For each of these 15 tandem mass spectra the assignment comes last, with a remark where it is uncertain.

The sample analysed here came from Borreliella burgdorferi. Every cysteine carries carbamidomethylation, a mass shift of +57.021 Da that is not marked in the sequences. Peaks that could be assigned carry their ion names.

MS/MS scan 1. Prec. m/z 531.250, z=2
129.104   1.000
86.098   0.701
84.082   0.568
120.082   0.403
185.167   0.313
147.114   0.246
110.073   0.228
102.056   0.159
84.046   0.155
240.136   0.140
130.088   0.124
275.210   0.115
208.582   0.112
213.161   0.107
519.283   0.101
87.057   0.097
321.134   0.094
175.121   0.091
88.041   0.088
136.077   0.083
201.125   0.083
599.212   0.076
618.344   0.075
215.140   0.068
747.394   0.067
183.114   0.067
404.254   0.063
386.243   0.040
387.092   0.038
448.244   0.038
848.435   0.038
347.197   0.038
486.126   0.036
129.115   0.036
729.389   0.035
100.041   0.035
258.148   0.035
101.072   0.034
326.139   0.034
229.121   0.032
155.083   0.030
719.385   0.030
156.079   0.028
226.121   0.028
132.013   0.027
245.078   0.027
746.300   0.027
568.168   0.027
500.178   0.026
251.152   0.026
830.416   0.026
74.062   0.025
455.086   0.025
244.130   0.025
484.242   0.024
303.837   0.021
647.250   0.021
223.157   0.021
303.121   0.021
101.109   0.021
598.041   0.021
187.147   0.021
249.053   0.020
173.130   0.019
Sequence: none found

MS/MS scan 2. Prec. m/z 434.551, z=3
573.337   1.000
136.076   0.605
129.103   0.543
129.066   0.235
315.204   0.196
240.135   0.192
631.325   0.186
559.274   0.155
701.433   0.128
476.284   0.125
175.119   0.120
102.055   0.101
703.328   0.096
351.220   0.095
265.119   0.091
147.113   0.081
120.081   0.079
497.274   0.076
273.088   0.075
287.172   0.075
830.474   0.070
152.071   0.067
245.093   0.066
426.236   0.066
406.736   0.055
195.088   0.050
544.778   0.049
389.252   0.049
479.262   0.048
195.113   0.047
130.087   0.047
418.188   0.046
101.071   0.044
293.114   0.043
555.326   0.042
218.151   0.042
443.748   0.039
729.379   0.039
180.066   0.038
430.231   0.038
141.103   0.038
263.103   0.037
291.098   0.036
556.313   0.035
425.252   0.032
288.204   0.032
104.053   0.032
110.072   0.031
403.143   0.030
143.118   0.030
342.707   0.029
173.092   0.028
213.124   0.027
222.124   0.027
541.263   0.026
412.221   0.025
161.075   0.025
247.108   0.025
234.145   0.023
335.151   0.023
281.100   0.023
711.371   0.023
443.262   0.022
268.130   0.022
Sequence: unidentified

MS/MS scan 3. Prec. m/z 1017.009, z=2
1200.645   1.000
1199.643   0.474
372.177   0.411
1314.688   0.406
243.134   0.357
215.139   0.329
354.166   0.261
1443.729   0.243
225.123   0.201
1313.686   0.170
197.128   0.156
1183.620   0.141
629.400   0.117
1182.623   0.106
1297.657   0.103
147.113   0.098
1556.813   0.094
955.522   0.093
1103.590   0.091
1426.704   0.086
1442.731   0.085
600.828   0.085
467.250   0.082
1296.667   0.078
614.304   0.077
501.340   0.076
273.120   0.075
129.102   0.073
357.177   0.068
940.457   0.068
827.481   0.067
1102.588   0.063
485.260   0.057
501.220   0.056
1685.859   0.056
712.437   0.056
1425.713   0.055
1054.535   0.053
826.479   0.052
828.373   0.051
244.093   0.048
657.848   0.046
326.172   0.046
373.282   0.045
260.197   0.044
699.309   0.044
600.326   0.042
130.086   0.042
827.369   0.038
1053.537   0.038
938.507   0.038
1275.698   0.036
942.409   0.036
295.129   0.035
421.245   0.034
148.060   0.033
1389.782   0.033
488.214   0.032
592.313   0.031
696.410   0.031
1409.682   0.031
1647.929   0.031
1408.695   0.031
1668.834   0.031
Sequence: no reliable match

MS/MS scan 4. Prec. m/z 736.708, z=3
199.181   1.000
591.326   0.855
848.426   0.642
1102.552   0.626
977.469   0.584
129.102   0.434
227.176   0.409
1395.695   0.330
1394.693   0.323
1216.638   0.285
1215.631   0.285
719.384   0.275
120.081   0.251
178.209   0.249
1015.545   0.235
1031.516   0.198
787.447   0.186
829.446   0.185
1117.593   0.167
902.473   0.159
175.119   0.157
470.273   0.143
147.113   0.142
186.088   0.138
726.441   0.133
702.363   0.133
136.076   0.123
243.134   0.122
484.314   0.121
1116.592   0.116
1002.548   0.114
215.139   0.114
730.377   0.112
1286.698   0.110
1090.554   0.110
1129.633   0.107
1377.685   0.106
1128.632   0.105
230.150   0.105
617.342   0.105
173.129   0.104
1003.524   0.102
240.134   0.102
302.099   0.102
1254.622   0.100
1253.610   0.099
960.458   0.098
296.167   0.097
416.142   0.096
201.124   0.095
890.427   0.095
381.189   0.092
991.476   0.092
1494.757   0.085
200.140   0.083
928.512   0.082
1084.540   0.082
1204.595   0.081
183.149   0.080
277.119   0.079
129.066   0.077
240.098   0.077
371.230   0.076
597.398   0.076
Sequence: none found

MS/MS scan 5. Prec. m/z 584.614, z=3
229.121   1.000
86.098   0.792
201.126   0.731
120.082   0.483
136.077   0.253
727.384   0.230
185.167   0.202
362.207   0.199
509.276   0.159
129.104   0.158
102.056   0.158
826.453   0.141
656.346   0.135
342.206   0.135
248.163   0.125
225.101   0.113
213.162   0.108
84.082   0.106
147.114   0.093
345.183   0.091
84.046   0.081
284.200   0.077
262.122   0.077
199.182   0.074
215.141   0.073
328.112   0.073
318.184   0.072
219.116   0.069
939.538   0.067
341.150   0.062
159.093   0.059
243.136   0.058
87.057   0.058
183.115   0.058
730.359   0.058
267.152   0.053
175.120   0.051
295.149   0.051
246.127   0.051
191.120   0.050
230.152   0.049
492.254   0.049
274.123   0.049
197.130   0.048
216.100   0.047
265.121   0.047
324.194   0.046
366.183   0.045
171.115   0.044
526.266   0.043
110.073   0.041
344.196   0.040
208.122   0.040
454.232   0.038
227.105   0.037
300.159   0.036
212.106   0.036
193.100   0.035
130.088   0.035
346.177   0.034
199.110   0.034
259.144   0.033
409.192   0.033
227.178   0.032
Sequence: unidentified

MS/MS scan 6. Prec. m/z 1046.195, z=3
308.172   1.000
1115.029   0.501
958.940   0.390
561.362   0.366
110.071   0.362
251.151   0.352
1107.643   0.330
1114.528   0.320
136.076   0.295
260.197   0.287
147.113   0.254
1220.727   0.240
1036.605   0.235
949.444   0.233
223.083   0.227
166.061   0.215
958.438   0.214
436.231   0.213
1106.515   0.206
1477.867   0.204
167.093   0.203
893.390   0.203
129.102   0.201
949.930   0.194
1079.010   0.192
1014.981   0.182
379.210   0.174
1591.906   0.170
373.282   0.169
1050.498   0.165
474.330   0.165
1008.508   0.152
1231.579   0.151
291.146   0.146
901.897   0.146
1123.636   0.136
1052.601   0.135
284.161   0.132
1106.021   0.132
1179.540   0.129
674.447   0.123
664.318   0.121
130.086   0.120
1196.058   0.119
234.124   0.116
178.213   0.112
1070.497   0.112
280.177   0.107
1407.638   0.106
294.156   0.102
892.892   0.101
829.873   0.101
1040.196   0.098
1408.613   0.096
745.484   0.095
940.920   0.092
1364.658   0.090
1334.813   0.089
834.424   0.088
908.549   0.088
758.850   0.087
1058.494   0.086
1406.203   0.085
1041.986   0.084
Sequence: unassigned

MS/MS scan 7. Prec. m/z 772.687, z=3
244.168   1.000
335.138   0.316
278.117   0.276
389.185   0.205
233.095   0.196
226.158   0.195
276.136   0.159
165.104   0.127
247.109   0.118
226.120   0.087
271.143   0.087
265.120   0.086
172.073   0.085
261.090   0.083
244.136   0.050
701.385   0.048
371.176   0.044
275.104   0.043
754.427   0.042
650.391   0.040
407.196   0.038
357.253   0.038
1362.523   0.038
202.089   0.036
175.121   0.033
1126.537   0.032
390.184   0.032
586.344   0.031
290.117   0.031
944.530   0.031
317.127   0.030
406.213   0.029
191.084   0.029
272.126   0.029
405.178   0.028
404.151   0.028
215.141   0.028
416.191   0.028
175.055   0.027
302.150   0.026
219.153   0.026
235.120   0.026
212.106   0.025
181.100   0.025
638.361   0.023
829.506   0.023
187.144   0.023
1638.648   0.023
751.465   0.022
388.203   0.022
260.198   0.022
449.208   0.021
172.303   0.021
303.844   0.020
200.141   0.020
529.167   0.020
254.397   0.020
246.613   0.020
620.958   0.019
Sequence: none found

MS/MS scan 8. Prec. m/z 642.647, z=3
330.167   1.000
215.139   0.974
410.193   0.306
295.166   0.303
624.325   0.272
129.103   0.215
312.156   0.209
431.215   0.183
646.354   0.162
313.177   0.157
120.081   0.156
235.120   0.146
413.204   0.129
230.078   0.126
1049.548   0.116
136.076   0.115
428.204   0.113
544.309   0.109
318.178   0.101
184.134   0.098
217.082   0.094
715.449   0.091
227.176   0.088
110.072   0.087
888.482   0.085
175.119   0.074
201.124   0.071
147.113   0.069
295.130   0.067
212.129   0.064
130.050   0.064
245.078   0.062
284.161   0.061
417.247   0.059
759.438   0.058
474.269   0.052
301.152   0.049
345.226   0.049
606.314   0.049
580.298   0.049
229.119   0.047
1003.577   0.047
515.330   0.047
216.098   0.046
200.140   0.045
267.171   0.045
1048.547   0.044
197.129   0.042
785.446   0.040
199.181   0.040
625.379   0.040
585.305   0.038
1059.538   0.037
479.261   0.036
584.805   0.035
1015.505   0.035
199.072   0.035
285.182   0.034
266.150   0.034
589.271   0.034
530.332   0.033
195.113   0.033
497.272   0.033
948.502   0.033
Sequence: no peptide assigned

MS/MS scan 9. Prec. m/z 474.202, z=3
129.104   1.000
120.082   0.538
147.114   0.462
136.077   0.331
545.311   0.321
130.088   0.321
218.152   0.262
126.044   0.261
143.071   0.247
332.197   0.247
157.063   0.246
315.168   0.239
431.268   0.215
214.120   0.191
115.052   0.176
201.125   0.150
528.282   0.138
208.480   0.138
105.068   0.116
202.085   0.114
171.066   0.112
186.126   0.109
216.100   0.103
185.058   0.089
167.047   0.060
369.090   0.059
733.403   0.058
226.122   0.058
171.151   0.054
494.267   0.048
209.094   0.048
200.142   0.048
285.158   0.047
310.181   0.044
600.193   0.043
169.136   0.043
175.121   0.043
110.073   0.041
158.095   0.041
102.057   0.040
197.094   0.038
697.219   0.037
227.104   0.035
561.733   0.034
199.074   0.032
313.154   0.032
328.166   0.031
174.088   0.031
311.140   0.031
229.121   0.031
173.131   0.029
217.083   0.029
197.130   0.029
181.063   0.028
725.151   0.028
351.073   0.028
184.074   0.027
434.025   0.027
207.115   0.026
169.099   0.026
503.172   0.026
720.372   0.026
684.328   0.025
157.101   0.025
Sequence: unassigned

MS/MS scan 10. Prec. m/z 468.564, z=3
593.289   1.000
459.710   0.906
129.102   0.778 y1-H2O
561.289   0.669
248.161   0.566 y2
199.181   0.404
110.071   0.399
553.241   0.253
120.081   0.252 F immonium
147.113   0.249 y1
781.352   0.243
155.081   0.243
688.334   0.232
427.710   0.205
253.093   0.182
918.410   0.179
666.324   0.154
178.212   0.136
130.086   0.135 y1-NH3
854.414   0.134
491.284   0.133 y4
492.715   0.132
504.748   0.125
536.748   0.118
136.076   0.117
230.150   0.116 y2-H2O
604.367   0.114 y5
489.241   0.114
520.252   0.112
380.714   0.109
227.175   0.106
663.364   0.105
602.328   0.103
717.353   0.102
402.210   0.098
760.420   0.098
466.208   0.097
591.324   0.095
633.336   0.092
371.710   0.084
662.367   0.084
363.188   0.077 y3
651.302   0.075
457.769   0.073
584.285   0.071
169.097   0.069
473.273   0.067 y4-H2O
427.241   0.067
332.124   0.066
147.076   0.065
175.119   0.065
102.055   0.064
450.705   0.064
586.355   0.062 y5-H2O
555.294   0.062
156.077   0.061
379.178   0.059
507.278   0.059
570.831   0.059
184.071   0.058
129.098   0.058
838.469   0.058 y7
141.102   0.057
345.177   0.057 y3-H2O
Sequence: S[+79.9663]QRNSFIKDTK 50% or SQRNS[+79.9663]FIKDTK 45%
Localization is not certain.

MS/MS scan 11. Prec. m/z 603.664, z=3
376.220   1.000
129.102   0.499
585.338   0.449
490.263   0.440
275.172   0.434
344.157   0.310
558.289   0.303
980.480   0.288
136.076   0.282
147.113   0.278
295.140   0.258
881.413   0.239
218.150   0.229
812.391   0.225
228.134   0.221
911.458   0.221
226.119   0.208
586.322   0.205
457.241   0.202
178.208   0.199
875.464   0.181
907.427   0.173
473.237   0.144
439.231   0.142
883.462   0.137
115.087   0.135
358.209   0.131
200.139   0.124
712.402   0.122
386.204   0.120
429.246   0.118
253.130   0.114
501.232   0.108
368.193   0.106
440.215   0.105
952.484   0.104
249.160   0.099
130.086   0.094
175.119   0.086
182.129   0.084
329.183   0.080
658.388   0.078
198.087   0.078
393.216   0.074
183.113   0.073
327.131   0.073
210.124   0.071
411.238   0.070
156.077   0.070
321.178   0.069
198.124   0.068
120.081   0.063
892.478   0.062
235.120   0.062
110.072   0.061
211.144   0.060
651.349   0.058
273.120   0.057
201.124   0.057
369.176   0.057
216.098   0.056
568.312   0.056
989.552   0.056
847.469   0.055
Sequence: unassigned

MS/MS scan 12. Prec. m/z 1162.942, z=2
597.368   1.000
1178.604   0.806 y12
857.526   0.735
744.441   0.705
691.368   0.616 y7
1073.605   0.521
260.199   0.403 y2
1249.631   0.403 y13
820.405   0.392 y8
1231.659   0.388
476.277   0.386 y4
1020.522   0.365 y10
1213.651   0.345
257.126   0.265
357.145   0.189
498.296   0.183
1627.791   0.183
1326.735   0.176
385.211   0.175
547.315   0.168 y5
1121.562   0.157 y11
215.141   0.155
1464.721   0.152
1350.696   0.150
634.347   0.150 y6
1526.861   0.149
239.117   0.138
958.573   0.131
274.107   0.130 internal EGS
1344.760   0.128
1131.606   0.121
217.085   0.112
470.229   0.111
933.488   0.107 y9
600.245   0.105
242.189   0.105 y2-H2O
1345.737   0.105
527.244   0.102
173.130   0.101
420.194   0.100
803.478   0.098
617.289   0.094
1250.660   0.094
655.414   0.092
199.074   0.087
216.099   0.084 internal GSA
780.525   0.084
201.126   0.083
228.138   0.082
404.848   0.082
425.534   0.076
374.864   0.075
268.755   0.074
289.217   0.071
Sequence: T[+79.9663]VQQY[+79.9663]NT[+79.9663]AGTSLEGSASEIK via the M+1 peak 50% or T[+79.9663]VQ[+0.9840]QY[+79.9663]NT[+79.9663]AGTSLEGSASEIK 15% or T[+79.9663]VQQ[+0.9840]Y[+79.9663]NT[+79.9663]AGTSLEGSASEIK 15% or T[+79.9663]VQQY[+79.9663]N[+0.9840]T[+79.9663]AGTSLEGSASEIK 10%

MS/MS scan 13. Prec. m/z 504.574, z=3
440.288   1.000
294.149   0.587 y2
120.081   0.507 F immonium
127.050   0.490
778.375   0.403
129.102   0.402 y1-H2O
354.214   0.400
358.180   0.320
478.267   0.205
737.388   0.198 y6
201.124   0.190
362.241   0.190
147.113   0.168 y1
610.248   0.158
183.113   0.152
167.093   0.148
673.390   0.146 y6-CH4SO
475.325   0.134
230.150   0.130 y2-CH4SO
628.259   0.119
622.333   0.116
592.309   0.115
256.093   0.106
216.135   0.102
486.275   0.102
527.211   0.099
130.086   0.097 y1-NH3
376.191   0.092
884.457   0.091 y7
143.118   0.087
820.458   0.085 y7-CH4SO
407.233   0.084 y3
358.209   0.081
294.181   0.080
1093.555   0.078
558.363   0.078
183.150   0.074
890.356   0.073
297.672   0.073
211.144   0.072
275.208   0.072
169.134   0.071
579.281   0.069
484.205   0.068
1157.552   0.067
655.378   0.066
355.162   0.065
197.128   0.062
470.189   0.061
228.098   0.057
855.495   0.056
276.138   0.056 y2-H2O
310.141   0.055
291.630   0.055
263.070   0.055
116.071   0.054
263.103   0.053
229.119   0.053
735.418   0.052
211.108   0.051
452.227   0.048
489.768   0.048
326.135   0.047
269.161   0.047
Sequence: RY[+79.9663]NLFKDSLM[+15.9949]K via the M+1 peak 45% or RY[+79.9663]N[+0.9840]LFKDSLM[+15.9949]K 45%
A deamidated peptide is hard to tell from a heavier isotope of the unmodified one.

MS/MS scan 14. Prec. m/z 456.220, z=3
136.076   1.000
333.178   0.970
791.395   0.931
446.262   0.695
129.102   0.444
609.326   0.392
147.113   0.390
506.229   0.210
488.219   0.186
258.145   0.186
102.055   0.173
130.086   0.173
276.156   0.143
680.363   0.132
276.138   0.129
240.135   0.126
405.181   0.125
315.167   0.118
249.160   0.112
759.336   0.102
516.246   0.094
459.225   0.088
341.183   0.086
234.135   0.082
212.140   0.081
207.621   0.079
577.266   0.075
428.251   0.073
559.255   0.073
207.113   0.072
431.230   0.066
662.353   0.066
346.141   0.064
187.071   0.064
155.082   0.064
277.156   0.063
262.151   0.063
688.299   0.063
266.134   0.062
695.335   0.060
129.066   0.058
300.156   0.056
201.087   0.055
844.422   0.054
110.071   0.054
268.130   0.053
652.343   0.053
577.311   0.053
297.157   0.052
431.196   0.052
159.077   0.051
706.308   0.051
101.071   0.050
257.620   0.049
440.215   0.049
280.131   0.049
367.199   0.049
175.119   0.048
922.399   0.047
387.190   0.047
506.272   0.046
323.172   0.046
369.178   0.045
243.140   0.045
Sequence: none found

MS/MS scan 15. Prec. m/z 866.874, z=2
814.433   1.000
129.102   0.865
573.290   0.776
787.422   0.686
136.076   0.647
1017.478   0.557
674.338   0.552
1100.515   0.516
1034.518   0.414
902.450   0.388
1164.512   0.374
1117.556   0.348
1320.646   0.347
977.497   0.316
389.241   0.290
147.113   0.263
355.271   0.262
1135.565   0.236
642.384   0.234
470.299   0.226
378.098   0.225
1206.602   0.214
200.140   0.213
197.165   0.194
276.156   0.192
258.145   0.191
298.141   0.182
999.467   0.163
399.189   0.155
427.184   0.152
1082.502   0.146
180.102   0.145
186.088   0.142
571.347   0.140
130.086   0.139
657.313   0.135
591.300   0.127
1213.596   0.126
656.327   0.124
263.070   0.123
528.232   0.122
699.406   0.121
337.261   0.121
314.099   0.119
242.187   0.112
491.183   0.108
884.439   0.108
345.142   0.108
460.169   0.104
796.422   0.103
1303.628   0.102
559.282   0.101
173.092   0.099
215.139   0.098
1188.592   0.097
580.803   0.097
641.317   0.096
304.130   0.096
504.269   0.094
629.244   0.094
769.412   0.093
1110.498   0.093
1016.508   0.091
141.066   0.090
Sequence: no reliable match